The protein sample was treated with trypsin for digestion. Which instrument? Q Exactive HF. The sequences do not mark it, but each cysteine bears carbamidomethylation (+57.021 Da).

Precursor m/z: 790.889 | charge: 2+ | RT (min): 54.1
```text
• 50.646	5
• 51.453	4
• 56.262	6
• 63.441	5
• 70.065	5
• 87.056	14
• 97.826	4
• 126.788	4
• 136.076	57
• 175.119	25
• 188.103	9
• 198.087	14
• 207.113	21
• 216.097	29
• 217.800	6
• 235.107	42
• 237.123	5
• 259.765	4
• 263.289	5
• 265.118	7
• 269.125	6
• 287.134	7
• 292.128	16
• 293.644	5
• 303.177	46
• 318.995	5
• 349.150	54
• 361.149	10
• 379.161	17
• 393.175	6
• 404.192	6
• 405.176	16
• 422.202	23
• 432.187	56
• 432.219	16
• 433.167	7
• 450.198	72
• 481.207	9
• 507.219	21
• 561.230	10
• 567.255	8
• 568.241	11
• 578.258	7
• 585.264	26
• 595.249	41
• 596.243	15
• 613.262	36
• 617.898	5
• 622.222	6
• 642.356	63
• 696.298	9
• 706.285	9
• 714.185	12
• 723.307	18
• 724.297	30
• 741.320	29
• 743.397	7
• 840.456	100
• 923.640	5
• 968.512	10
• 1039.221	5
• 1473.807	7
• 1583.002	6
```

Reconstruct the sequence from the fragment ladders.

The 2+ precursor at m/z 790.889 corresponds to a neutral mass of 1579.763 Da.

y ladder from the C-terminus, baseline water + proton = 19.018:
y1 175.119: +156.101 = R
y2 303.177: +128.058 = Q
y3 432.219: +129.042 = E
y5 642.356: +210.137 = a gap that may be L/I + P (this step gives no order)
y6 743.397: +101.041 = T
y7 840.456: +97.059 = P
y8 968.512: +128.056 = Q
From: last y ion; to: whole peptide (MH+); difference: 612.26 = an open gap

b series, N-terminal residue first, counted from a proton (1.007):
b2 235.107: +234.100 = a gap that may be A + Y, or F + S, or H + P (this step gives no order)
b3 349.150: +114.043 = N
b4 450.198: +101.048 = T
b5 613.262: +163.064 = Y
b6 741.320: +128.058 = Q

These singly charged ions give only part of the sequence: [234.100]NTYQPT[210.137]EQR.

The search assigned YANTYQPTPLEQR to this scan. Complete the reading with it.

Gap 234.100 -> YA (234.100)
Gap 210.137 -> PL (210.137)
Whole peptide: calculated 1579.763 Da, measured 1579.763.

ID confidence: high
Fragment annotation: 840.456 -> y7; 450.198 -> b4; 642.356 -> y5; 136.076 -> Imm-Y; 432.187 -> b4-H2O; 349.150 -> b3; 303.177 -> y2; 235.107 -> b2; 595.249 -> b5-H2O; 613.262 -> b5; 724.297 -> b6-NH3; 216.097 -> int NT; 741.320 -> b6; 585.264 -> a5; 175.119 -> y1; 422.202 -> a4; 207.113 -> a2; 507.219 -> int NTYQ; 723.307 -> b6-H2O; 379.161 -> int NTY; 432.219 -> y3; 292.128 -> int YQ; 198.087 -> int NT-H2O; 87.056 -> Imm-N; 968.512 -> y8; 361.149 -> int NTY-H2O; 188.103 -> int NT-CO; 265.118 -> int TY; 287.134 -> int ANT; 743.397 -> y6; 433.167 -> b4-NH3; 393.175 -> int TYQ; 269.125 -> int ANT-H2O; 237.123 -> int TY-CO; 70.065 -> Imm-P